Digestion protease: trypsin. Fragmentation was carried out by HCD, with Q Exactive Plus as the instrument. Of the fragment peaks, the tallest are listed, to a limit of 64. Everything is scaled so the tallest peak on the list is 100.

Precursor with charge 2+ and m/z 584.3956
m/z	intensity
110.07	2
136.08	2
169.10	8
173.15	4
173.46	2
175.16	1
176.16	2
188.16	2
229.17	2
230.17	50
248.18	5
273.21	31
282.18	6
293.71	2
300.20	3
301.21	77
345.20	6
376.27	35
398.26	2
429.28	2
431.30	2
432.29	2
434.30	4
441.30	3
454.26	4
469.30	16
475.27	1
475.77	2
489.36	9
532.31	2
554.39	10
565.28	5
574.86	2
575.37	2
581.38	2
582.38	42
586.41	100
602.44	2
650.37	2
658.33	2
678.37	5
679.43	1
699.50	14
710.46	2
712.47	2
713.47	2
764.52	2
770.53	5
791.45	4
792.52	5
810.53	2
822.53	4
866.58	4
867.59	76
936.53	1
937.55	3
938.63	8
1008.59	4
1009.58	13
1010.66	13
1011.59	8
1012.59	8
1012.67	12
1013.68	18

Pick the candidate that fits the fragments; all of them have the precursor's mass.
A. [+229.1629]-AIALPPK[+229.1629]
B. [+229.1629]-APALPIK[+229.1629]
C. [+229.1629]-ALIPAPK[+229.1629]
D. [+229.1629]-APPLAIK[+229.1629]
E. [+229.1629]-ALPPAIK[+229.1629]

Candidate B: [+229.1629]-APALPIK[+229.1629].

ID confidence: 0.99
Assigned peaks: 169.10 PA internal | 230.17 whole tag | 273.21 a1 | 282.18 PAL internal | 301.21 b1 | 376.27 y1 | 398.26 b2 | 434.30 y6^2+ | 441.30 a3 | 469.30 b3 | 489.36 y2 | 554.39 a4 | 582.38 b4 | 586.41 y3 | 679.43 b5 | 699.50 y4 | 764.52 a6 | 770.53 y5 | 792.52 b6 | 867.59 y6